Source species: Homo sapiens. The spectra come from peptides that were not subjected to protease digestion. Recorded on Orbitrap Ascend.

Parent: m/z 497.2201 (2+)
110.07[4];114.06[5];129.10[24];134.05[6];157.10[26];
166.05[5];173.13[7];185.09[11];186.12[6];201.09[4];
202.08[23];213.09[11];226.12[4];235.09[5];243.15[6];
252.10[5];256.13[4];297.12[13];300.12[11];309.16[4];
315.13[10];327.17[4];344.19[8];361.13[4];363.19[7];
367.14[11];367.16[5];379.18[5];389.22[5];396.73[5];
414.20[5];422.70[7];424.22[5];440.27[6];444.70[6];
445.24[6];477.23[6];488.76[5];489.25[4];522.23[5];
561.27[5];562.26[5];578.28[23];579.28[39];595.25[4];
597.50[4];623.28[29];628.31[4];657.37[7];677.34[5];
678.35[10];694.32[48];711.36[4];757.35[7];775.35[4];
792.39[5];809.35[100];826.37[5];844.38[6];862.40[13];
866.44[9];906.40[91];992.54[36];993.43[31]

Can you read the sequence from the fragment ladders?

Precursor m/z 497.2201, charge 2+, neutral mass 992.426 Da.

The y series goes from the C-terminus, and its starting value is water plus a proton (19.018):
y(n) 522.23: +503.21 = an open gap
y(n) 623.28: +101.05 = T
y(n) 694.32: +71.04 = A
y(n) 809.35: +115.03 = D
y(n) 906.40: +97.05 = P
The whole peptide (MH+) lies 87.03 above the last y ion, matching S

b series from the N-terminal end, starting value H+ (1.007):
b2 185.09: +184.08 = a gap that may be P + S (this step gives no order)
b3 300.12: +115.03 = D
b(n) 757.35: +457.23 = an open gap
b(n) 844.38: +87.03 = S
From the final b ion to the full peptide (MH+, water subtracted): 131.04 = M

b 757.35 plus y 522.23 differs from the neutral mass plus two protons by 285.14 = a gap that may be E + R, or V + W (this step gives no order)

What the steps support is SPDAT{285.14}SM; they leave the rest open.

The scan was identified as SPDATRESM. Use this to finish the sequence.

RE weighs 285.144, for the gap of 285.14.
Whole peptide: calculated 992.423 Da, measured 992.426.

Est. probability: 99%
Peak annotations: 809.35 y7; 906.40 y8; 694.32 y6; 993.43 prec; 623.28 y5; 157.10 a2; 213.09 int(PD); 300.12 b3; 185.09 b2; 422.70 b8 2+; 757.35 b7; 844.38 b8; 444.70 y8-H2O 2+; 522.23 y4; 826.37 b8-H2O; 379.18 b7 2+